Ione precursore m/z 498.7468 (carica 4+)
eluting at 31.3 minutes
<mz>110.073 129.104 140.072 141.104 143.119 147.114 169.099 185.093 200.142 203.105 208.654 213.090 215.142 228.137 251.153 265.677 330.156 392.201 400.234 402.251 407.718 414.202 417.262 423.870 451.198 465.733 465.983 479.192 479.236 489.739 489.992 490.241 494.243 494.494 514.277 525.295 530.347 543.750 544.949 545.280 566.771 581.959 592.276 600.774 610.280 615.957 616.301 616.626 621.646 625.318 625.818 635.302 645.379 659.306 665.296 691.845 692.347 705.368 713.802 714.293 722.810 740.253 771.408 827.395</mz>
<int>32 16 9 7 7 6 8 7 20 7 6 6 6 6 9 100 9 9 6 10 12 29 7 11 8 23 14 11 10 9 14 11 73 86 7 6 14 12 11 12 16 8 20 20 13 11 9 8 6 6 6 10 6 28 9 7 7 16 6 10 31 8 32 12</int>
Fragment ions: 208.654 y3(2+) +RKL; 566.771 y9(2+); 635.302 y10(2+) +H; 423.870 y10(3+); 691.845 y11(2+) +L; 544.949 y13(3+) +HL; 621.646 y15(3+) +TE; 610.280 b5; 200.142 y3-17(2+); 213.090 b2-18; 479.192 b4-18; 592.276 b5-18; 705.368 b6-18; 543.750 b9-18(2+); 203.105 a2; 494.243 prec-18(4+); 494.494 prec-17(4+); 110.073 Imm-H; 545.280 y13(3+)+i; 692.347 y11(2+)+i
Proposed sequence: ETEHLLHDEN(deam)EDLRKL
Conf.: strong
PTMs: deamidation on N10; Precursor error: -0.8 ppm; Cleavages seen: 6 of 15; Protein: Peptide chain release factor 1-like, mitochondrial (MTRF1L, Q9UGC7); Residues: 80-95; Neutral mass: 1990.958 Da; Residues whose order the peaks leave open: T2-E3, H4-L5, D8-L13, R14-L16

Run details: Sample origin: Homo sapiens. Note that fragmentation was by HCD.